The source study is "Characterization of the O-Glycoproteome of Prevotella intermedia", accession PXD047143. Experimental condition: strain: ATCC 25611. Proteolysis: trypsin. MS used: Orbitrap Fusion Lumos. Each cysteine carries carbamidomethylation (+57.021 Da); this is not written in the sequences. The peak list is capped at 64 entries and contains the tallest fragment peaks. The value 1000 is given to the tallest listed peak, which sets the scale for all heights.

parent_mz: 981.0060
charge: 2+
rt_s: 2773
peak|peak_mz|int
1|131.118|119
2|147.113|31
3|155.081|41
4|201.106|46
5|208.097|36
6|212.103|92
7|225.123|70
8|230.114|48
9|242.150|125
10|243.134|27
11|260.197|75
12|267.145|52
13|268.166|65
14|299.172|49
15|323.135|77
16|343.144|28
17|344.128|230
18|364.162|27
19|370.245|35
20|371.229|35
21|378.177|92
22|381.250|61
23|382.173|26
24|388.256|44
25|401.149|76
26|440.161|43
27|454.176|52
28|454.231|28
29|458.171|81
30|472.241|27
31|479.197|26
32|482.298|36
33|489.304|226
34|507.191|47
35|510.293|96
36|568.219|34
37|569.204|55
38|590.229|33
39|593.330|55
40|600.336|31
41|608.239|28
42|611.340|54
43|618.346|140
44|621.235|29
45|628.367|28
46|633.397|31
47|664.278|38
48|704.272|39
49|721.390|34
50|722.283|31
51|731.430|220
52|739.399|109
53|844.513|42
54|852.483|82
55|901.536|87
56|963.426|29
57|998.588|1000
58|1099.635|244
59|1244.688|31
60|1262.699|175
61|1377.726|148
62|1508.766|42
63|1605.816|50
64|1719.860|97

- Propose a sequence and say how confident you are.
  LQGGPMDYTPGILETQLK, probability 99%

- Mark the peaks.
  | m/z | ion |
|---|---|
| 147.113 | y1 |
| 155.081 | GP internal |
| 212.103 | GGP internal |
| 225.123 | b2-NH3 |
| 230.114 | TQ internal |
| 242.150 | b2 |
| 243.134 | LE internal |
| 260.197 | y2 |
| 268.166 | PGI internal |
| 299.172 | b3 |
| 343.144 | GGPM internal |
| 344.128 | PMD internal |
| 370.245 | y3-H2O |
| 371.229 | y3-NH3 |
| 381.250 | PGIL internal |
| 388.256 | y3 |
| 401.149 | GPMD internal |
| 472.241 | LETQ internal |
| 489.304 | y4 |
| 507.191 | PMDY internal |
| 510.293 | PGILE internal |
| 600.336 | y5-H2O |
| 608.239 | PMDYT internal |
| 611.340 | PGILET internal |
| 618.346 | y5 |
| 731.430 | y6 |
| 844.513 | y7 |
| 901.536 | y8 |
| 963.426 | b9 |
| 998.588 | y9 |
| 1099.635 | y10 |
| 1244.688 | y11-H2O |
| 1262.699 | y11 |
| 1377.726 | y12 |
| 1508.766 | y13 |
| 1605.816 | y14 |
| 1719.860 | y16 |